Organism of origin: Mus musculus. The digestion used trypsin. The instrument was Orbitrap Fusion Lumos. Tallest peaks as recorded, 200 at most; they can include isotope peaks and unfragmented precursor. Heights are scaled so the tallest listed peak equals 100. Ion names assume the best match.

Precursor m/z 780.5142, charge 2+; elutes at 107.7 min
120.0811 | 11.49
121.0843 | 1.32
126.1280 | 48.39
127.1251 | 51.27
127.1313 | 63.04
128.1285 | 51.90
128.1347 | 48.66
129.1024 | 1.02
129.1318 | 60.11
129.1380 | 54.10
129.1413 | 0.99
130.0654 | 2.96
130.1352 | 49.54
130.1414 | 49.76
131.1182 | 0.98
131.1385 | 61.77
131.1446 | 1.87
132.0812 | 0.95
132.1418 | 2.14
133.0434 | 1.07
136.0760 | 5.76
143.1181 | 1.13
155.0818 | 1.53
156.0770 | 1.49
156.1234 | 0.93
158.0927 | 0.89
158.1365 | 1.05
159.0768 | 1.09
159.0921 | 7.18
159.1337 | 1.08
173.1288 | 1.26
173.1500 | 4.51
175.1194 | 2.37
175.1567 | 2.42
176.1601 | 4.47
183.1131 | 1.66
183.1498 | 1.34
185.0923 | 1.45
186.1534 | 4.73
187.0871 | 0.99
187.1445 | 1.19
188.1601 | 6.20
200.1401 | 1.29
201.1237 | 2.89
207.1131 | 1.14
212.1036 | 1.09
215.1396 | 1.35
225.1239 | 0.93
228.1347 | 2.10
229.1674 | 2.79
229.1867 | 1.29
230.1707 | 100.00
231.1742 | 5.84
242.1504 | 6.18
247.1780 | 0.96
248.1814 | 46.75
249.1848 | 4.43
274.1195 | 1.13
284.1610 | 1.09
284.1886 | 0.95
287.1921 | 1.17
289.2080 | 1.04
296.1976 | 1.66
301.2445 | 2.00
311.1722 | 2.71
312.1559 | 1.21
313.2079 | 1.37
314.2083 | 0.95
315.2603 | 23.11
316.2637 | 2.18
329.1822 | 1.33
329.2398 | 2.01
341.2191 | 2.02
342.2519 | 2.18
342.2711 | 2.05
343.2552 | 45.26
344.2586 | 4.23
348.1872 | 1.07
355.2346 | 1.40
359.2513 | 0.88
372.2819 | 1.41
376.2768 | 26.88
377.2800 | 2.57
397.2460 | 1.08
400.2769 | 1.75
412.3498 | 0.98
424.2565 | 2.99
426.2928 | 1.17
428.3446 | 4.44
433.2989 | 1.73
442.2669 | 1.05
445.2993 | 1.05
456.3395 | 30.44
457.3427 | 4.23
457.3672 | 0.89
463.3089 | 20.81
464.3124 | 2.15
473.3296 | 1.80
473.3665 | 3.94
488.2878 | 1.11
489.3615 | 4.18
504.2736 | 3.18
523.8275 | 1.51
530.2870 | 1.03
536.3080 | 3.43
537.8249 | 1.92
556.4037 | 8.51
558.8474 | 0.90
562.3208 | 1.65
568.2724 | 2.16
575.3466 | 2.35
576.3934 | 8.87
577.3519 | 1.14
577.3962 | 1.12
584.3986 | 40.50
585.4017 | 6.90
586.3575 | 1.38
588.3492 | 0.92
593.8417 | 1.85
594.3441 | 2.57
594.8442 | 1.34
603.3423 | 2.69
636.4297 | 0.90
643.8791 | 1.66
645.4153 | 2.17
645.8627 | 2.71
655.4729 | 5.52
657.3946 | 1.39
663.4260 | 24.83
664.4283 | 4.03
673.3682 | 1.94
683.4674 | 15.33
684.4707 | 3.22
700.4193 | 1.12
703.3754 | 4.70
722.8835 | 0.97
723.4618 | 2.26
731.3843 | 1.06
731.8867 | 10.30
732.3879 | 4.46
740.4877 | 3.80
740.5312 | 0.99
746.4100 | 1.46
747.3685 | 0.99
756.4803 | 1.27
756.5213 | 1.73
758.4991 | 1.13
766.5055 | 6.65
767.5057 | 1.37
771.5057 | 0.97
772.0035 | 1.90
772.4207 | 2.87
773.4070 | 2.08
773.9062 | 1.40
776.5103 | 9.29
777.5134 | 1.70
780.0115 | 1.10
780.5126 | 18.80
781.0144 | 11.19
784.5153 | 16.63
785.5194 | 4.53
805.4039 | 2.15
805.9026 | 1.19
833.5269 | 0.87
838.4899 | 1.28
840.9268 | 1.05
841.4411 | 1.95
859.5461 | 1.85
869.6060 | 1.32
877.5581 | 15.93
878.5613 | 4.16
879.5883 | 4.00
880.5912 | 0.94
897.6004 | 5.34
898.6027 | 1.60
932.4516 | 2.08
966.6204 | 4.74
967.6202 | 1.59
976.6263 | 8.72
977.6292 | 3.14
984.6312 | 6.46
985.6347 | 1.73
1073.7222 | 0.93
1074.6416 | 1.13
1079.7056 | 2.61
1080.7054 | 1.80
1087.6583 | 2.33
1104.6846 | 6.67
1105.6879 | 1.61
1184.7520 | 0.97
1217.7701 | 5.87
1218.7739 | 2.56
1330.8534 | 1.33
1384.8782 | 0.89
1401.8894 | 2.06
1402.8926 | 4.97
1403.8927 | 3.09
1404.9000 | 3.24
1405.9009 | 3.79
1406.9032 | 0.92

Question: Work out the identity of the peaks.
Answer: 126.13 (reporter) | 127.13 (reporter) | 127.13 (reporter) | 128.13 (reporter) | 128.13 (reporter) | 129.13 (reporter) | 129.14 (reporter) | 129.14 (reporter) | 130.14 (reporter) | 130.14 (reporter) | 131.14 (reporter) | 131.14 (reporter) | 132.14 (reporter M+1) | 173.13 (int. VT-CO) | 183.11 (int. VT-H2O) | 187.14 (int. TI-CO) | 200.14 (int. QV-CO) | 201.12 (int. VT) | 215.14 (int. TI) | 228.13 (int. QV) | 230.17 (intact tag) | 231.17 (intact tag M+1) | 242.15 (int. LQ) | 296.20 (int. VTI-H2O) | 311.17 (int. QVT-H2O) | 314.21 (int. VTI) | 315.26 (a1) | 316.26 (a1 M+1) | 329.18 (int. QVT) | 341.22 (int. LQV) | 343.26 (b1) | 344.26 (b1 M+1) | 359.25 (y1-NH3) | 376.28 (y1) | 377.28 (y1 M+1) | 428.34 (a2) | 442.27 (int. LQVT) | 445.30 (y2-H2O) | 456.34 (b2) | 457.34 (b2 M+1) | 463.31 (y2) | 464.31 (y2 M+1) | 556.40 (a3) | 576.39 (y3) | 577.40 (y3 M+1) | 584.40 (b3) | 585.40 (b3 M+1) | 645.42 (y4-H2O) | 655.47 (a4) | 663.43 (y4) | 664.43 (y4 M+1) | 683.47 (b4) | 684.47 (b4 M+1) | 756.52 (a5) | 758.50 (y5-H2O) | 766.51 (b5-H2O) | 767.51 (b5-H2O M+1) | 771.51 (p-H2O(2+)) | 772.00 (p-NH3(2+)) | 776.51 (y5) | 777.51 (y5 M+1) | 780.51 (p(2+)) | 781.01 (p(2+) M+1) | 784.52 (b5) | 785.52 (b5 M+1) | 859.55 (y6-H2O) | 869.61 (a6) | 877.56 (y6) | 878.56 (y6 M+1) | 879.59 (b6-H2O) | 880.59 (b6-H2O M+1) | 897.60 (b6) | 898.60 (b6 M+1) | 966.62 (b7-H2O) | 967.62 (b7-H2O M+1) | 976.63 (y7) | 977.63 (y7 M+1) | 984.63 (b7) | 985.63 (b7 M+1) | 1079.71 (b8-H2O) | 1080.71 (b8-H2O M+1) | 1087.66 (y8-NH3) | 1104.68 (y8) | 1105.69 (y8 M+1) | 1184.75 (b9) | 1217.77 (y9) | 1218.77 (y9 M+1)

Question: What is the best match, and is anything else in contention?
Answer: [TMT6plex]-LLQVTISLSK[TMT6plex] [secure]